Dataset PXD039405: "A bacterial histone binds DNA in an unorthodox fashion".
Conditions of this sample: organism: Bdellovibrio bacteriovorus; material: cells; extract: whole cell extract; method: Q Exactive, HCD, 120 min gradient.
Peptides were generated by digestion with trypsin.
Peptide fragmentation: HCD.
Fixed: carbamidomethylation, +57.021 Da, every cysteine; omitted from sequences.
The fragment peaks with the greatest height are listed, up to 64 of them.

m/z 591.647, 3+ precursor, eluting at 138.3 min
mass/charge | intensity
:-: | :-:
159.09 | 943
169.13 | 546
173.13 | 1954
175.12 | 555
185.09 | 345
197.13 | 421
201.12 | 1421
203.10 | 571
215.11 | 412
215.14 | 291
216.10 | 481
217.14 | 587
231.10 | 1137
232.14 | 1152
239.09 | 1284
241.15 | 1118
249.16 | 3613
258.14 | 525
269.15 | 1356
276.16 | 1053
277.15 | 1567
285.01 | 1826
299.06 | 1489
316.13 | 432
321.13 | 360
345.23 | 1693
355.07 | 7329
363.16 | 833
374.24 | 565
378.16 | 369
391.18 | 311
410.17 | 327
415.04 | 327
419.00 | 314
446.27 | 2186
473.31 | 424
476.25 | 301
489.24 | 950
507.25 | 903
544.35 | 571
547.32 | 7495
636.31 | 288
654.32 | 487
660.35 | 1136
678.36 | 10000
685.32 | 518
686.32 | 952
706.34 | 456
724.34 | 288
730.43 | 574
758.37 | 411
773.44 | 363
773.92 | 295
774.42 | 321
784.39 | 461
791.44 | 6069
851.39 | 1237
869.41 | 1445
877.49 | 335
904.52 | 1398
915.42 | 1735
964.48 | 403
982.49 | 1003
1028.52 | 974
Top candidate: YLTEFSQILMTTLGR, very strong
Molecular formula: C80H129N19O24S | Calculated mass: 1771.9179 Da | Explained intensity: 61% | Bonds covered: 11 of 14 | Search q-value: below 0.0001 | Taxon: Bdellovibrio bacteriovorus | Observed mass: 1771.919 Da | Order taken from the database: Y1-L2, T3-E4, S6-Q7
What each peak is: [(175.12, "y1"), (232.14, "y2"), (345.23, "y3"), (446.27, "y4"), (547.32, "y5"), (678.36, "y6"), (791.44, "y7"), (904.52, "y8"), (277.15, "b2"), (507.25, "b4"), (654.32, "b5"), (869.41, "b7"), (982.49, "b8"), (215.11, "y2-NH3"), (660.35, "y6-H2O"), (773.44, "y7-H2O"), (774.42, "y7-NH3"), (489.24, "b4-H2O"), (636.31, "b5-H2O"), (851.39, "b7-H2O"), (964.48, "b8-H2O"), (249.16, "a2"), (185.09, "internal-TT-H2O"), (197.13, "internal-LT-H2O"), (203.10, "internal-TT"), (215.14, "internal-LT"), (216.10, "internal-SQ"), (231.10, "internal-TE"), (363.16, "internal-FSQ"), (378.16, "internal-TEF"), (476.25, "internal-FSQI")]